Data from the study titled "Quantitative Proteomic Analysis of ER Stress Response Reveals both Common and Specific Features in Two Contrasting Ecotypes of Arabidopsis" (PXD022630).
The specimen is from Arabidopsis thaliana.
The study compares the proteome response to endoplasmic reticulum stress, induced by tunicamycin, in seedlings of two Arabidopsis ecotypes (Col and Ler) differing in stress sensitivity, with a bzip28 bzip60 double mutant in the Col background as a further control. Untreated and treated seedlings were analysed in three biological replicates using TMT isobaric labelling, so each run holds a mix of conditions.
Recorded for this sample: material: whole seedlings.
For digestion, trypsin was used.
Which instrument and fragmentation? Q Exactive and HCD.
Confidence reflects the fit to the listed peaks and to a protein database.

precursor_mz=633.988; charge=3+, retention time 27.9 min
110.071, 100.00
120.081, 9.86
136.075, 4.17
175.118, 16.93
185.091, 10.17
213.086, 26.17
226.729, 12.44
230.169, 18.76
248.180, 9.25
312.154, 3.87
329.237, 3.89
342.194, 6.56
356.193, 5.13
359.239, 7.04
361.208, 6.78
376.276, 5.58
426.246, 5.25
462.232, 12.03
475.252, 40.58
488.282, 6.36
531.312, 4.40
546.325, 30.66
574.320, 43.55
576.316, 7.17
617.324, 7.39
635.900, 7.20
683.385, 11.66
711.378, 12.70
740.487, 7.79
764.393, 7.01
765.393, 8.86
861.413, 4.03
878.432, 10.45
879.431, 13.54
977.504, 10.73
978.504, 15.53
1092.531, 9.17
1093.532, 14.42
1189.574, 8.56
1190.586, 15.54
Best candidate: [TMT6plex]-MNVHPDVNFEELAR (0.99)
Intensity explained: 75%
Backbone bonds with an ion: 12 of 13
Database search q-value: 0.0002
Precursor neutral mass: 1898.942 Da
Residues whose order the peaks leave open: L12-A13
Fragment annotation: 175.118: y1+; 359.239: y3+; 488.282: y4+; 617.324: y5+; 764.393: y6+; 878.432: y7+; 977.504: y8+; 1092.531: y9+; 1189.574: y10+; 361.208: b1+; 475.252: b2+; 574.320: b3+; 711.378: b4+; 356.193: b4++; 462.232: b6++; 861.413: y7-NH3+; 546.325: a3+; 683.385: a4+; 185.091: int PD-CO; 213.086: int PD; 312.154: int PDV; 110.071: H immonium; 120.081: F immonium; 230.169: intact tag